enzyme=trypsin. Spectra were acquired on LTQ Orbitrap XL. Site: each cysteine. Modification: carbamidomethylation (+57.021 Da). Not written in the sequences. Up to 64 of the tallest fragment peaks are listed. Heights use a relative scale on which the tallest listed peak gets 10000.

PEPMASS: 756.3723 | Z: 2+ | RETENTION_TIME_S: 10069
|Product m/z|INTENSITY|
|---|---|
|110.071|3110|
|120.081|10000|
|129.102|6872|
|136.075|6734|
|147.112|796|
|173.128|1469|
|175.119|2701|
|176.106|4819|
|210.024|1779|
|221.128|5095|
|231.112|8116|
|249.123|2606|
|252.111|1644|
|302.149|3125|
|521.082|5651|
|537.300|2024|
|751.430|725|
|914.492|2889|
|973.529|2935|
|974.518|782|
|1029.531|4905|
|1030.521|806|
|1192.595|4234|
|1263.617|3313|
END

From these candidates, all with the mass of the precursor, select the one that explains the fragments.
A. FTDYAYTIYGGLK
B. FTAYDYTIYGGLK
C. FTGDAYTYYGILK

Result: B, FTAYDYTIYGGLK. Matching b and y ions: 6 for A, 8 for B and 3 for C.

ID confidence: 99%
Peak annotations:
  120.081 F immonium
  231.112 b2-18
  129.102 y1-18
  136.075 Y immonium
  221.128 a2
  1029.531 y9
  1192.595 y10
  1263.617 y11
  302.149 b3-18
  914.492 y8
  249.123 b2
  537.300 y5
  147.112 y1
  751.430 y7